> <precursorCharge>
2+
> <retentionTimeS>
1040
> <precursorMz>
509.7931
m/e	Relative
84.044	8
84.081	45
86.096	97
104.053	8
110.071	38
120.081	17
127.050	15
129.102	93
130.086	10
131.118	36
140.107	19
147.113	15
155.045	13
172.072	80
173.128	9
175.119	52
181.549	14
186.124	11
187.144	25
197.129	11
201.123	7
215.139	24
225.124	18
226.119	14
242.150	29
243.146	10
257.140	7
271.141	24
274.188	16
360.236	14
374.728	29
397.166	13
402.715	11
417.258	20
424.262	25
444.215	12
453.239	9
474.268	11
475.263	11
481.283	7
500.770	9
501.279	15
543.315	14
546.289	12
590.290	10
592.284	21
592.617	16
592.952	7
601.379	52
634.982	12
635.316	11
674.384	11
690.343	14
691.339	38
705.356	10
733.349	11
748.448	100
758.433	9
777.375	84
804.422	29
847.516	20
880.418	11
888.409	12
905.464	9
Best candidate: GNVFK[+56.0262]NKR (confidence 90%)
Modified residues: propionylation on K5
Elemental formula: C45H75N15O12
Calculated mass: 1017.5720 Da
Precursor mass error: -0.3 ppm
Share of listed intensity explained: 35%
Cleavages seen: 6 of 7
Organism: Homo sapiens
Order not shown by the fragments: N6-K7
Annotated peaks: {"K-NH3 immonium": 84.081, "F immonium": 120.081, "b2-NH3": 155.045, "b2": 172.072, "y1": 175.119, "a3": 243.146, "b3": 271.141, "y5²⁺": 374.728, "y3": 417.258, "y6²⁺": 424.262, "y7²⁺": 481.283, "parent-NH3²⁺": 501.279, "y4": 601.379, "y5": 748.448, "y6": 847.516}

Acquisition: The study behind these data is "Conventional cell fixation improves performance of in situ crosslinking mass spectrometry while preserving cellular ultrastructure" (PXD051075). Species in the dataset: Escherichia coli and Homo sapiens. Cleaved with trypsin. Note that the data were acquired on Orbitrap Eclipse with HCD fragmentation.